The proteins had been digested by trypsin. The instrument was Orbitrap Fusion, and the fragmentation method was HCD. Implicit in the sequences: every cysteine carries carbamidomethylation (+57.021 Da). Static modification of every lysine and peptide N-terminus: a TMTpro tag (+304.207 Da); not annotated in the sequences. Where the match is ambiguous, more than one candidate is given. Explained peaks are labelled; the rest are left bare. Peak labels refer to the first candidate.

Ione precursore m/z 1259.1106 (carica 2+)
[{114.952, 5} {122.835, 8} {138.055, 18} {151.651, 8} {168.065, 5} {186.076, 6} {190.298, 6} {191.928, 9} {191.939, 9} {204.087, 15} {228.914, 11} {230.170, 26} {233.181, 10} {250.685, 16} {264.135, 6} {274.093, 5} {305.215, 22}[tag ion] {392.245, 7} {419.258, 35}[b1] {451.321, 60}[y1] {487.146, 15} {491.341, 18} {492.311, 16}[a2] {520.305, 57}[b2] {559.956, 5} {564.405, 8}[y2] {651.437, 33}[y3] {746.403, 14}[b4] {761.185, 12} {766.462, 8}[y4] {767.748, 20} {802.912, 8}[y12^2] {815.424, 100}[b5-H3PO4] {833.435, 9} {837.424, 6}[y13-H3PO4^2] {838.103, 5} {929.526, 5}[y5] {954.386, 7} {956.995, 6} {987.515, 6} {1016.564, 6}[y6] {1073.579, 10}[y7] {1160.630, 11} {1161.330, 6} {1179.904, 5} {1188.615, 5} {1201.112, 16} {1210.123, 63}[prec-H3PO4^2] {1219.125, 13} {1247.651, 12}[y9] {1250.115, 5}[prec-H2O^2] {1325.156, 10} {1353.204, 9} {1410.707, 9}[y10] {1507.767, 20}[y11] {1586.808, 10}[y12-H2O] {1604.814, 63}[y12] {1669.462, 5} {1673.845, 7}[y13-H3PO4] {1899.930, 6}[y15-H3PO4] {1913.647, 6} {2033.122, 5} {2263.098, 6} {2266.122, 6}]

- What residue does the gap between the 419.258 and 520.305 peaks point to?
  Gap of 101.047 observed, consistent with residue mass 101.048 for threonine (T).

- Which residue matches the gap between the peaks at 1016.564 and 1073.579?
  For a gap of 57.015, the match is glycine (G), with residue mass 57.021.

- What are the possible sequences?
  NTPES[+79.9663]PPYSSGSYDSIK [99%]

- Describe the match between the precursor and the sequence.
  Calc. m/z 1259.1057, error +3.9 ppm.

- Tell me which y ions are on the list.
  y1, y2, y3, y4, y5, y6, y7, y9, y10, y11 and y12.

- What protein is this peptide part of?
  Nucleolar protein 4-like (Nol4l, Q6DIB4), residues 185 to 201.